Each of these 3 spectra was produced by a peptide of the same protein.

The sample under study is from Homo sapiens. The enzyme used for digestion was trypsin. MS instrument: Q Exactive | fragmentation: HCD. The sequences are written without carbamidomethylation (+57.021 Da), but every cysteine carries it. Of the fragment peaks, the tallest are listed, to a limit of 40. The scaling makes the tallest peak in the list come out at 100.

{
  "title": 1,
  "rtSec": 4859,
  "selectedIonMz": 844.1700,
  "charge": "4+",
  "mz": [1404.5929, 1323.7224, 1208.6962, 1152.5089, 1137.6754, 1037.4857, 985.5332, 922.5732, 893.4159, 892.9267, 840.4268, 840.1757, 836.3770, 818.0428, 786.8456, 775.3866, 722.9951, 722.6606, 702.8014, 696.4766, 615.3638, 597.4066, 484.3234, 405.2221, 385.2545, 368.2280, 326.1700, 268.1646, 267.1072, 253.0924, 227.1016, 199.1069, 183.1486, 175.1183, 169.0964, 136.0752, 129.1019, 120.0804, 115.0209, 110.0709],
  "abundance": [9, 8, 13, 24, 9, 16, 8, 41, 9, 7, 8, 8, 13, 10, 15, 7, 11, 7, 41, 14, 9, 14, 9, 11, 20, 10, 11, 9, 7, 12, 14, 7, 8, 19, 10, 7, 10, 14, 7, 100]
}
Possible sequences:
* RTFPLCFDDHDPAVIHEN(deam)ASQPEVLVPIR (very likely, 90%)
* RTFPLCFDDHDPAVIHENASQPEVLVPIR with an M+1 precursor (long shot, 5%)
The 1 Da shift has two readings: isotope or deamidation.
Peak labels for the first candidate: 175.1183 y1, 385.2545 y3, 484.3234 y4, 597.4066 y5, 696.4766 y6, 922.5732 y8, 1137.6754 y10, 1208.6962 y11, 1323.7224 y12, 985.5332 y18 2+, 405.2221 b3, 615.3638 b5, 775.3866 b6, 1037.4857 b8, 1152.5089 b9, 1404.5929 b11, 702.8014 b11 2+, 786.8456 b13 2+, 836.3770 b14 2+, 892.9267 b15 2+, 722.6606 b18 3+, 818.0428 b21 3+, 368.2280 y3-NH3, 169.0964 int(PA), 199.1069 int(PE-CO), 227.1016 int(PE), 253.0924 int(DH), 267.1072 int(HE), 268.1646 int(PAV), 326.1700 int(PEV), 110.0709 immonium H, 120.0804 immonium F, 722.9951 b18 3+ iso1

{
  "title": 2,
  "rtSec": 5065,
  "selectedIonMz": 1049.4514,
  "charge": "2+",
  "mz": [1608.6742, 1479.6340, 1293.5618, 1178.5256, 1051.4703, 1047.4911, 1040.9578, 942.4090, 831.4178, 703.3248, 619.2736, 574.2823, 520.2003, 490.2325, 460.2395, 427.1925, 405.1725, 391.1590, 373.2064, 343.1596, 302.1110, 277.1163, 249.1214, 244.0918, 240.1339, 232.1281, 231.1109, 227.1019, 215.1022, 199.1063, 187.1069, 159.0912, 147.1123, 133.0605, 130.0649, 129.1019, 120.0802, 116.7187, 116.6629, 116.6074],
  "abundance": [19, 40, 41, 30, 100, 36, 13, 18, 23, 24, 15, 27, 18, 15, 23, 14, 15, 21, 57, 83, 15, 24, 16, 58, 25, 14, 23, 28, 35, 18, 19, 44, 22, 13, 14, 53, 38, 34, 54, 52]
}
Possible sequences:
* VDQFEWDMSEKENSPEK (near certain, 99%)
Peak labels: 147.1123 y1, 373.2064 y3, 460.2395 y4, 574.2823 y5, 703.3248 y6, 831.4178 y7, 1047.4911 y9, 1178.5256 y10, 1293.5618 y11, 1479.6340 y12, 1608.6742 y13, 942.4090 y15 2+, 215.1022 b2, 343.1596 b3, 490.2325 b4, 619.2736 b5, 129.1019 y1-H2O, 187.1069 a2, 199.1063 int(PE-CO), 227.1019 int(PE), 244.0918 int(DQ), 249.1214 int(FE-CO), 277.1163 int(FE), 302.1110 int(WD), 391.1590 int(DQF), 405.1725 int(QFE), 520.2003 int(DQFE), 120.0802 immonium F, 159.0912 immonium W

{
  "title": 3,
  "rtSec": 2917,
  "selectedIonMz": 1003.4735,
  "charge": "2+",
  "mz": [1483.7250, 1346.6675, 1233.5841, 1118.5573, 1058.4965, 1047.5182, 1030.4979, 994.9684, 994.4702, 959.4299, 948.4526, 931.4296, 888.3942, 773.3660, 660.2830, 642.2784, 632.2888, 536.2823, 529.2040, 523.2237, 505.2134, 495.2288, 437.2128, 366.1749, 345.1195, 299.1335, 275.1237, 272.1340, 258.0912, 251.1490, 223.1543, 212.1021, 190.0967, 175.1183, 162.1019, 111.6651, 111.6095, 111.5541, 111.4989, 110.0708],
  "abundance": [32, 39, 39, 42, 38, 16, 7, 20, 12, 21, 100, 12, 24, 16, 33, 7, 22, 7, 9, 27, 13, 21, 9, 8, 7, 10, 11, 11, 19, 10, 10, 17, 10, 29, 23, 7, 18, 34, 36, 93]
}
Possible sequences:
* PNSSHHLDAVPCSTTINR (near certain, 99%)
Peak labels: 175.1183 y1, 948.4526 y8, 1047.5182 y9, 1118.5573 y10, 1233.5841 y11, 1346.6675 y12, 1483.7250 y13, 212.1021 b2, 299.1335 b3, 523.2237 b5, 660.2830 b6, 773.3660 b7, 888.3942 b8, 959.4299 b9, 1058.4965 b10, 272.1340 y2-NH3, 931.4296 y8-NH3, 1030.4979 y9-NH3, 505.2134 b5-H2O, 495.2288 a5, 632.2888 a6, 994.4702 prec-H2O 2+, 994.9684 prec-NH3 2+, 223.1543 int(HL-CO), 251.1490 int(HL), 258.0912 int(PC), 275.1237 int(HH), 345.1195 int(PCS), 366.1749 int(HLD), 437.2128 int(HLDA), 110.0708 immonium H

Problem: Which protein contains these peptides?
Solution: SWI/SNF-related matrix-associated actin-dependent regulator of chromatin subfamily B member 1 (SMARCB1, Q12824).

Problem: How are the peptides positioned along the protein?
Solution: PNSSHHLDAVPCSTTINR (136-153), RTFPLCFDDHDPAVIHENASQPEVLVPIR (162-190), VDQFEWDMSEKENSPEK (276-292).

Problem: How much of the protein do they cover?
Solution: In residues: 64 of 385, or 17%.